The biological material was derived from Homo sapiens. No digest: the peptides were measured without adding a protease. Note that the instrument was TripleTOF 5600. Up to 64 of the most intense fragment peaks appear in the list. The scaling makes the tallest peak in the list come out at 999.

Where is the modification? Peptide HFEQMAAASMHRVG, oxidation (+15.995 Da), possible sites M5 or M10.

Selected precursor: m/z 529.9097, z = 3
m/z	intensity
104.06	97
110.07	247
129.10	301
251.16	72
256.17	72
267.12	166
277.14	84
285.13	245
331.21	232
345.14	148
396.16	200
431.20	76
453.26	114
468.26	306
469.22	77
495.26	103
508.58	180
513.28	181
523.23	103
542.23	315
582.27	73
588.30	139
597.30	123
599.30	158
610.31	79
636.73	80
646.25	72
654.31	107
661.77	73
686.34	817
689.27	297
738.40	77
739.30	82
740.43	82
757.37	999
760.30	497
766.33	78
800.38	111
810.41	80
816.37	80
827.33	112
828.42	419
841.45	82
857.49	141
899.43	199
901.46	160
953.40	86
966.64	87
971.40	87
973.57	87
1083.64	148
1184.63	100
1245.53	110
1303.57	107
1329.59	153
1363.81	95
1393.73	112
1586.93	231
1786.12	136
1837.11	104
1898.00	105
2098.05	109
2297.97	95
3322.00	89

The observation of y6 at 686.34, y7 at 757.37 and b6 at 760.30 is consistent with M5 and inconsistent with M10. The modification is assigned to M5: HFEQM[Oxidation]AAASMHRVG.

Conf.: confident
Interpreted peaks: {"y3": 331.21, "y4": 468.26, "y5": 599.30, "y6": 686.34, "y7": 757.37, "y8": 828.42, "y12": 1303.57, "b2": 285.13, "b4": 542.23, "b5": 689.27, "b5^2+": 345.14, "b6": 760.30, "y8-18": 810.41, "b2-18": 267.12, "b3-18": 396.16, "b9-18": 971.40, "parent-64^3+": 508.58, "immonium H": 110.07}